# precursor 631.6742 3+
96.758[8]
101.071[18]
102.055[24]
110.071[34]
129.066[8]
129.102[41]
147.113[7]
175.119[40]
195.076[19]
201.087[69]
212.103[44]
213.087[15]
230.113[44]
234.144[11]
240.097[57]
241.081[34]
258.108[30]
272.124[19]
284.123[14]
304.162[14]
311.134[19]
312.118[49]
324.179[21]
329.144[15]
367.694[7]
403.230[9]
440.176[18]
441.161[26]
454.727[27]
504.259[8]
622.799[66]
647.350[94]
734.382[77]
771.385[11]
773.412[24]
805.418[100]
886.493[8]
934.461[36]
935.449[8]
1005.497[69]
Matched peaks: 102.055 [immonium E] | 110.071 [immonium H] | 129.102 [y(1)-H2O] | 147.113 [y(1)] | 234.144 [y(2)] | 454.727 [b(8)(2+)] | 504.259 [b(9)(2+)] | 771.385 [b(7)] | 773.412 [y(7)] | 886.493 [y(8)]
Suggested sequence: KVEEEGVHVIPNNTISK
ID confidence: 90%
Chemical formula: C82H137N23O28
Mass error: +0.2 ppm
Intensity explained: 16%
Cleavages seen: 6 of 16
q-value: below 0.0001
Observed mass: 1892.001 Da
Order not shown by the fragments: K1-V7, P11-I15
Further peaks fit a co-eluting peptide: QEAEASPFVER (2+), giving 175.119 [y(1)] | 258.108 [b(2)] | 304.162 [y(2)] | 329.144 [b(3)] | 403.230 [y(3)] | 647.350 [y(5)] | 734.382 [y(6)] | 805.418 [y(7)] | 934.461 [y(8)] | 1005.497 [y(9)]

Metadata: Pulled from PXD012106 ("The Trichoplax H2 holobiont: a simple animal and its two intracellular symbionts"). The sample was prepared from Trichoplax sp. H2. The sample: material: whole animals. The proteins had been digested by trypsin. Fragmentation was carried out by HCD, with Q Exactive as the instrument.